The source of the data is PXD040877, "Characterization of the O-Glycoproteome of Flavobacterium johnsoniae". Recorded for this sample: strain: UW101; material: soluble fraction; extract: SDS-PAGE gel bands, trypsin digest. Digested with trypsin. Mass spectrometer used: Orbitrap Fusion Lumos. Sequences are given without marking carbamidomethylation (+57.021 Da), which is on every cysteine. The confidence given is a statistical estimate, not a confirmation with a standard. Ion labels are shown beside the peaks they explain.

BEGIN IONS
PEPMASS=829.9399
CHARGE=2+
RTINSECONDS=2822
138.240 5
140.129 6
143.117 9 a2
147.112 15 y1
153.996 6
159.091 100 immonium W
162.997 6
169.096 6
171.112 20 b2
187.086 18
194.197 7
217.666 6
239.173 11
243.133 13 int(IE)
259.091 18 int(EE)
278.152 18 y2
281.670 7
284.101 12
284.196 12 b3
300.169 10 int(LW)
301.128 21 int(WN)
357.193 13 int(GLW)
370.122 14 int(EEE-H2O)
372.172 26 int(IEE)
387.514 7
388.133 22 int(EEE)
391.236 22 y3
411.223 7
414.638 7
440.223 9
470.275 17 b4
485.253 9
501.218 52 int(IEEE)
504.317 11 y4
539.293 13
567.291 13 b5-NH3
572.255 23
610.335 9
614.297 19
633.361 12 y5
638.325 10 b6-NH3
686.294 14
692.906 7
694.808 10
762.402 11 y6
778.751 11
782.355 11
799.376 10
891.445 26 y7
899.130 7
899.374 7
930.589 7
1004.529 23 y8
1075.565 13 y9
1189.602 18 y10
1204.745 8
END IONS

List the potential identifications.
IGLWNAIEEEIIMK (secure, 99%)